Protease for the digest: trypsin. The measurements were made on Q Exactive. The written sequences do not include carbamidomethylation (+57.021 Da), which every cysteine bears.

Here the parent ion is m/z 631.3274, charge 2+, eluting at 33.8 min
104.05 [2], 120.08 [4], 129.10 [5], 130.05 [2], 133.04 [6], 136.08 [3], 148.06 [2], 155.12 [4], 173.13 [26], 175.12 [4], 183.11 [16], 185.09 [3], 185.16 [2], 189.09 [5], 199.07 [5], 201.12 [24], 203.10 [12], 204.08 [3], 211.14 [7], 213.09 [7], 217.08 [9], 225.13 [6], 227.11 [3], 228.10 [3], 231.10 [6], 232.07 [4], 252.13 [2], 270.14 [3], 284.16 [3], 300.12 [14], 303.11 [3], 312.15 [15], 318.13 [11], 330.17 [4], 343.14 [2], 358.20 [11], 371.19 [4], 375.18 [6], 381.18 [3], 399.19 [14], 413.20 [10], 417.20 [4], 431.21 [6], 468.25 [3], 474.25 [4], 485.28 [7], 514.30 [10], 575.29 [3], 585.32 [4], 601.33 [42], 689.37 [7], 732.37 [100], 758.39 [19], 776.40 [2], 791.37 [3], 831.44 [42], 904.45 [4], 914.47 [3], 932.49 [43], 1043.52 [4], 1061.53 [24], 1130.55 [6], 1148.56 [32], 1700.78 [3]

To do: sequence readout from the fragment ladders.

Converting the precursor at m/z 631.3274 (2+) to neutral mass gives 1260.640 Da.

For the y series, read from the C-terminus and start from water plus a proton (19.018):
y1 148.06: +129.04 = E
y3 358.20: +210.14 = a gap consistent with L/I + P
y4 514.30: +156.10 = R
y5 601.33: +87.03 = S
y6 732.37: +131.04 = M
y7 831.44: +99.07 = V
y8 932.49: +101.05 = T
y9 1061.53: +129.04 = E
y10 1148.56: +87.03 = S
Delta mass, final y ion to intact peptide (MH+): 113.09 = L/I

b series, N-terminal end first, starting from the mass of a proton (1.007):
b2 201.12: +200.11 = a gap consistent with L/I + S, or T + V
b3 330.17: +129.05 = E
b4 431.21: +101.04 = T
b ion 904.45: +473.24 = a gap, left open
Subtracting water and the last b ion from MH+: 339.19 = a gap, left open

Together the steps give LSETVMSR<210.14>E, with each open stretch written as its mass. Leu and Ile weigh the same, so both are written L.

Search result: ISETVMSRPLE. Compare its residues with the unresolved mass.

PL accounts for the 210.14 gap (calc. 210.137).
Its calculated mass is 1260.638 Da, and the precursor gives 1260.640.

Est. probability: 0.99
What each peak is:
104.05  immonium M
130.05  y1-H2O
148.06  y1
173.13  a2
183.11  b2-H2O
189.09  SE-CO internal
199.07  SE-H2O internal
201.12  b2
203.10  ET-CO internal
211.14  PL internal
213.09  ET-H2O internal
217.08  SE internal
231.10  ET internal
300.12  SET-H2O internal
312.15  b3-H2O
318.13  SET internal
330.17  b3
358.20  y3
375.18  MSR internal
413.20  b4-H2O
417.20  SETV internal
431.21  b4
474.25  VMSR internal
514.30  y4
601.33  y5
732.37  y6
831.44  y7
904.45  b8
914.47  y8-H2O
932.49  y8
1043.52  y9-H2O
1061.53  y9
1130.55  y10-H2O
1148.56  y10